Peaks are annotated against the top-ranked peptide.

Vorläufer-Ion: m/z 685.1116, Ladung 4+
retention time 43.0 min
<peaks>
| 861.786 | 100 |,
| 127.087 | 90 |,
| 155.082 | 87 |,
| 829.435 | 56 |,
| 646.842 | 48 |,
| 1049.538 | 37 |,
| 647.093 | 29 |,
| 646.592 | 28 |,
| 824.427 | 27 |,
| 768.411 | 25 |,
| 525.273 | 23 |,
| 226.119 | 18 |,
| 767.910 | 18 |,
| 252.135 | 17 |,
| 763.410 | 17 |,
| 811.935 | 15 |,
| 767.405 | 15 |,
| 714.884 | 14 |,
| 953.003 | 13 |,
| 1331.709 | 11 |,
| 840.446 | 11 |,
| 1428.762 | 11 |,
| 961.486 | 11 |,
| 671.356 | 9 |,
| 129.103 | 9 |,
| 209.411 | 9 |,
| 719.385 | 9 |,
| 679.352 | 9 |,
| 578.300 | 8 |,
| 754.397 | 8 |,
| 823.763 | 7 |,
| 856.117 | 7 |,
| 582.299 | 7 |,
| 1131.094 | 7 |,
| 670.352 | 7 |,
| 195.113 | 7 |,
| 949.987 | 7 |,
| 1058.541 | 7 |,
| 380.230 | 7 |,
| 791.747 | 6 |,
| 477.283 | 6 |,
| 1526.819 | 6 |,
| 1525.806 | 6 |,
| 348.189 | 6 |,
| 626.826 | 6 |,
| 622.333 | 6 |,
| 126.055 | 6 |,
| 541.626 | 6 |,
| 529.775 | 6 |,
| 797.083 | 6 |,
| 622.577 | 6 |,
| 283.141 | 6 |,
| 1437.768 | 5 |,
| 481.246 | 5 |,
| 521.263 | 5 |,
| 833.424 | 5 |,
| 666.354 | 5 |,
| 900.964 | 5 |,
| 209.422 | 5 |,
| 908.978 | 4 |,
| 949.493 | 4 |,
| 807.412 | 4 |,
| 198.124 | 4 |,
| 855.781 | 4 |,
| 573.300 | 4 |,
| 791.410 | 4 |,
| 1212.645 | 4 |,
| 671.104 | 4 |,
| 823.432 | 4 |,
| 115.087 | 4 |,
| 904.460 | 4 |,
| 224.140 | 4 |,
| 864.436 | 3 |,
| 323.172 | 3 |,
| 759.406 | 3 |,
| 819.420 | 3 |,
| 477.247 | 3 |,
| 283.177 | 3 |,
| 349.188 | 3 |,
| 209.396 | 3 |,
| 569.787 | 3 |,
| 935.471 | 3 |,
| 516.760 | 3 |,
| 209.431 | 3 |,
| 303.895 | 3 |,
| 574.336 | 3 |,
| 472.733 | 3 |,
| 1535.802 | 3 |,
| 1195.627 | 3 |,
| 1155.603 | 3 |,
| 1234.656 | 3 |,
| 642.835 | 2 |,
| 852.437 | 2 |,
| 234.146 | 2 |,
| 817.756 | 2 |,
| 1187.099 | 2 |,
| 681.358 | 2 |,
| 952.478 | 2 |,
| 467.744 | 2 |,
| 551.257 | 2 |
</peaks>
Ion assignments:
mz,ion
127.087,a2
129.103,y1-H2O
155.082,b2
195.113,internal PP
198.124,internal PQ-CO
224.140,a3
226.119,internal PQ
234.146,y2
252.135,b3
283.141,internal PQG
283.177,internal PGK
323.172,internal PPQ
348.189,y4
349.188,b4
380.230,internal PPGK
467.744,y10-H2O 2+
477.247,b5
477.283,internal PPPGK
516.760,y11-NH3 2+
521.263,b11-NH3 2+
525.273,y11 2+
529.775,b11 2+
541.626,y17 3+
551.257,internal PPQGGN
573.300,y6
574.336,internal PPPPGK
582.299,internal PQGGNK
622.333,y26 4+
646.592,y27 4+
646.842,y27 4+ isotope
647.093,y27 4+ 2nd isotope
666.354,y14 2+
670.352,y7
714.884,y15 2+
754.397,y24 3+
763.410,y16 2+
767.405,y8
797.083,y25 3+
811.935,y17 2+
824.427,y9
829.435,y26 3+
833.424,b9
840.446,y18 2+
861.786,y27 3+
864.436,b28 3+
952.478,y10
953.003,y20 2+
1049.538,y11
1058.541,b11
1131.094,y24 2+
1187.099,b25-NH3 2+
1195.627,b25 2+
1234.656,y13
1331.709,y14
1428.762,y15
1525.806,y16
1526.819,y16 isotope
Peptide call: GPPPQGGNKPQGPPPPGKPQGPPPQGGSK (very high)
Modified residues: none; Molecular formula: C121H189N37O36; Intensity explained: 78%; Observed mass: 2736.417 Da; Order taken from the database: G1-P2, G6-K9, P10-Q11, G17-K18, P24-Q25

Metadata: Sample origin: Homo sapiens. Experimental condition: material: stimulated saliva; extract: LysC and trypsin digest; method: nano-LC C18 reversed phase, Q Exactive HF, top12 DDA HCD. For these spectra the fragmentation method was HCD.